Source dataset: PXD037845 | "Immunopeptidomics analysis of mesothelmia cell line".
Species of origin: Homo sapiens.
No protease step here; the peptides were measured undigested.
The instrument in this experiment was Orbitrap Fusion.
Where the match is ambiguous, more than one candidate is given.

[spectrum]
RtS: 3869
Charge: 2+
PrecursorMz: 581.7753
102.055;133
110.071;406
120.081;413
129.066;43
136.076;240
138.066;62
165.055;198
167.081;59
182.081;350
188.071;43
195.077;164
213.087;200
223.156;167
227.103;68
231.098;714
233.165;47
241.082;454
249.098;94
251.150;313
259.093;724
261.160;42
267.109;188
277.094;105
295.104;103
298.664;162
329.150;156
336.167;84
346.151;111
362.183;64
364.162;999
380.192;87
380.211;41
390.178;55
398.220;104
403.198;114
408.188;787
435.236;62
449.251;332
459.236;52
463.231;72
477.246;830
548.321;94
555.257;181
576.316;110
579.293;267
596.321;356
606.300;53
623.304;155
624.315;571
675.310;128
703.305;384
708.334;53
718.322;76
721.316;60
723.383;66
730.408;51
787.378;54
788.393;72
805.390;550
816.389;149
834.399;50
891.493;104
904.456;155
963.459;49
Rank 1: EEVPEHLFY
Conf.: near certain
Modifications: none | Precursor error: +1.6 ppm | Share of listed intensity explained: 70% | From protein: PH domain leucine-rich repeat-containing protein phosphatase 2 (PHLPP2, Q6ZVD8) | Location: 262-270
Interpreted peaks: 102.06 -> a1 | 110.07 -> imm H | 120.08 -> imm F | 136.08 -> imm Y | 182.08 -> y1 | 223.16 -> int(HL-CO) | 227.10 -> int(PE) | 231.10 -> a2 | 233.17 -> int(LF-CO) | 241.08 -> b2-H2O | 249.10 -> int(EH-H2O) | 251.15 -> int(HL) | 259.09 -> b2 | 261.16 -> int(LF) | 267.11 -> int(EH) | 329.15 -> y2 | 346.15 -> int(PEH-H2O) | 362.18 -> int(EHL-H2O) | 364.16 -> int(PEH) | 380.19 -> int(EHL) | 398.22 -> int(HLF) | 403.20 -> y6 2+ | 463.23 -> int(VPEH) | 477.25 -> int(PEHL) | 579.29 -> y4 | 624.32 -> int(PEHLF) | 703.31 -> b6-H2O | 708.33 -> y5 | 721.32 -> b6 | 787.38 -> y6-H2O | 805.39 -> y6 | 816.39 -> b7-H2O | 834.40 -> b7 | 904.46 -> y7 | 963.46 -> b8-H2O